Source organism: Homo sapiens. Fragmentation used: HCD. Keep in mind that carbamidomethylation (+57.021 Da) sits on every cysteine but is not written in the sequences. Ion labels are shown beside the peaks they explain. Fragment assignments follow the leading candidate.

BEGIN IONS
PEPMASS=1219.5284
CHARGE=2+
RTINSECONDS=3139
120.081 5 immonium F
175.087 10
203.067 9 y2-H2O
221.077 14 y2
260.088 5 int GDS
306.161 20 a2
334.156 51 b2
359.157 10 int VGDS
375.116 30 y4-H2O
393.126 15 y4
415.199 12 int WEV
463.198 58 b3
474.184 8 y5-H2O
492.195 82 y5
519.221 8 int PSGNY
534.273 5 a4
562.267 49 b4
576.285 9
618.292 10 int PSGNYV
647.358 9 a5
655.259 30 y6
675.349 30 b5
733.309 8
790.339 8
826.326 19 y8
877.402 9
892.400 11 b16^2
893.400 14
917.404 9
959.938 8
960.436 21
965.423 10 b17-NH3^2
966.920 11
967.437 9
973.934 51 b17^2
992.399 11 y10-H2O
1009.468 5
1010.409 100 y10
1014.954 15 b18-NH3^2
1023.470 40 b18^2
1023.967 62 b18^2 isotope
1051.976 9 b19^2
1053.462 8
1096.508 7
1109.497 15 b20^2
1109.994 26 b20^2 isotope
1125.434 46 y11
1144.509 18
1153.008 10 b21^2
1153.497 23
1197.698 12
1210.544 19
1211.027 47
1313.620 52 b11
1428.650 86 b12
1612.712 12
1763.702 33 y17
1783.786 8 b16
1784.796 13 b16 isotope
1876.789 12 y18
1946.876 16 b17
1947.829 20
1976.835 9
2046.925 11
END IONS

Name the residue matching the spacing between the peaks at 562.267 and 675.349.
The gap comes to 113.082. The residue that fits is leucine or isoleucine (L/I), residue mass 113.084.

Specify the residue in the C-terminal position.
That is aspartate (D).

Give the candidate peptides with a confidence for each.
{"FWEVISDEHGIDPSGNYVGDSD": 0.99}

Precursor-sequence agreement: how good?
The error is +3.1 ppm relative to the theoretical m/z of 1219.5246.

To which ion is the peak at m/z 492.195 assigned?
Peak at m/z 492.195, assigned y5: the last 5 residues (VGDSD), charge 1+.

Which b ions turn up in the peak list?
b2, b3, b4, b5, b11, b12, b16, b17, b18, b19, b20 and b21.